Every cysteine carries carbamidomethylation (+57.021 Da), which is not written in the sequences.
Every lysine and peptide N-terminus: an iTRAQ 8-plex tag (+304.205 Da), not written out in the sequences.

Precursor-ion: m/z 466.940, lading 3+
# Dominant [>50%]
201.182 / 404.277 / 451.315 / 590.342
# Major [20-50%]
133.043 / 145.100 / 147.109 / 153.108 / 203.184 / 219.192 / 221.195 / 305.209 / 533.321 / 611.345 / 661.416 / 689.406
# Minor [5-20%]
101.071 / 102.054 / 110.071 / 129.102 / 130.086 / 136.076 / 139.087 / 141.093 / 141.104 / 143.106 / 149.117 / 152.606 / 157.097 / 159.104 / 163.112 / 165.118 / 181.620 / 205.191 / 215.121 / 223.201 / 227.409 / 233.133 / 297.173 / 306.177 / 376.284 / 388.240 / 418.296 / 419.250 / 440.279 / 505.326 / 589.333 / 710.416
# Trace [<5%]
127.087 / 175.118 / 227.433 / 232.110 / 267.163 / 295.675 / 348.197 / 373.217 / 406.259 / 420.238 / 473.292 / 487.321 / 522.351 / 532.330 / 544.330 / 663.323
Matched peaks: 451.315: y1 +K | 611.345: y2 +C | 306.177: y2^2 | 710.416: y3 +V | 404.277: b1 +V | 533.321: b2 +E | 590.342: b3 +G | 689.406: b4 +V | 376.284: a1 | 505.326: a2 | 661.416: a4 | 102.054: Imm-E | 133.043: Imm-C(cam) | 305.209: cleaved tag
Assignment: VEGVVCK
Reliability: good
Next best: none
PTMs: only the fixed ones | Calculated mass: 1397.8162 Da | Backbone bonds with an ion: 6 of 6 | Source protein: Retinol binding protein 1 (CRBP1, A0A075VRE8) | Protein positions: 122-128 | Measured neutral mass: 1397.798 Da

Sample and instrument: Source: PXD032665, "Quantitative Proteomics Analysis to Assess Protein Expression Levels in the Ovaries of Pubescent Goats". Sample from Capra hircus. Sample conditions: strain: Anhui white goat; material: ovary; itraq mix: prepubertal and pubertal ovaries. Proteins were digested with trypsin. Measurements were performed with Q Exactive HF as the instrument.